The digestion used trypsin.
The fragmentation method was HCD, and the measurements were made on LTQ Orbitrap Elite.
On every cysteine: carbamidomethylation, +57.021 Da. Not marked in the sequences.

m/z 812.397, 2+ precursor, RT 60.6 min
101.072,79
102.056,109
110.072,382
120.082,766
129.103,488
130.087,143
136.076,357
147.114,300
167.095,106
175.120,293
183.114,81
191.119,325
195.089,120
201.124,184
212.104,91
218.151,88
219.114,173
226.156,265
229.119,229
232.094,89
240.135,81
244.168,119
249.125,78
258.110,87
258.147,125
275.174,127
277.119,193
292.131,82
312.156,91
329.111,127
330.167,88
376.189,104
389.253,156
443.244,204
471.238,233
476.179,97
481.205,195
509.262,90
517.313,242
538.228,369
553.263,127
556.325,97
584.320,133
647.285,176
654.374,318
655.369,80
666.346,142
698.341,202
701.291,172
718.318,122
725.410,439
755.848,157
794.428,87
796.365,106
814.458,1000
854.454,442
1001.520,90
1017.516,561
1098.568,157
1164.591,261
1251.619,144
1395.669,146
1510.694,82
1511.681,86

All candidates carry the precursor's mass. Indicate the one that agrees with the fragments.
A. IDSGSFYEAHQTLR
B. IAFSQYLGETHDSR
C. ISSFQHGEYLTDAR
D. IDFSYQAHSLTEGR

IDSGSFYEAHQTLR, choice A. Ion matches (b and y): 15 for A, 3 for B, 4 for C and 7 for D.

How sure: firm, 99%
Peak assignments: 175.120 y1 | 389.253 y3 | 517.313 y4 | 654.374 y5 | 725.410 y6 | 854.454 y7 | 1017.516 y8 | 509.262 y8^2+ | 1164.591 y9 | 1251.619 y10 | 1395.669 y12 | 698.341 y12^2+ | 1510.694 y13 | 755.848 y13^2+ | 229.119 b2 | 201.124 a2 | 232.094 internal-SGS | 292.131 internal-GSF | 101.072 immonium Q | 102.056 immonium E | 110.072 immonium H | 120.082 immonium F | 136.076 immonium Y